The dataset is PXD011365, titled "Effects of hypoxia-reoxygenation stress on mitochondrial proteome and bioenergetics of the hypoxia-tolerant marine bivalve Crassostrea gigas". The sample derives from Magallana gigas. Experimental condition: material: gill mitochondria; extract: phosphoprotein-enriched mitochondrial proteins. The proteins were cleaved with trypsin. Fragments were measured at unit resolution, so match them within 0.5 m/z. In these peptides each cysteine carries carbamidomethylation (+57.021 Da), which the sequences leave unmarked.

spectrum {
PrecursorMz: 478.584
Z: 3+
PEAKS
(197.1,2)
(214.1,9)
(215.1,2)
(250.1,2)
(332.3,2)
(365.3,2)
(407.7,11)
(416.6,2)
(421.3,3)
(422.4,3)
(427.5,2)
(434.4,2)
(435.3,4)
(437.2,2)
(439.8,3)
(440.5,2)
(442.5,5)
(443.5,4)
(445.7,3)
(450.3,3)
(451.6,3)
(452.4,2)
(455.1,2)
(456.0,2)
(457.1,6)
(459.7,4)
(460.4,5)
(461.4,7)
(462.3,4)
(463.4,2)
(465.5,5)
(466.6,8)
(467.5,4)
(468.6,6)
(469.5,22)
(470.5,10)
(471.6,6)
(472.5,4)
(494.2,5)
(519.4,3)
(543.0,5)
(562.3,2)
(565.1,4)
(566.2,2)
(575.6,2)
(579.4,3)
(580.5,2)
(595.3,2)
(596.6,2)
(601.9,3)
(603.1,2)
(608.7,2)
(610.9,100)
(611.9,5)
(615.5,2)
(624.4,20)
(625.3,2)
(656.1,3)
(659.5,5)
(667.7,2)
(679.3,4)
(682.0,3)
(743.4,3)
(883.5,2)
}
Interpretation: VNPSDKEVAGYVR, almost certain
Modifications: none | Chemical formula: C62H100N18O21 | Calculated monoisotopic mass: 1432.7310 Da | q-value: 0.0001 | Measured neutral mass: 1432.730 Da
Peaks accounted for:
214.1: b2+
407.7: y11+++
435.3: b8++
461.4: y8++
494.2: y4+
610.9: y11++
624.4: b6-NH3+
625.3: b6-NH3+ isotope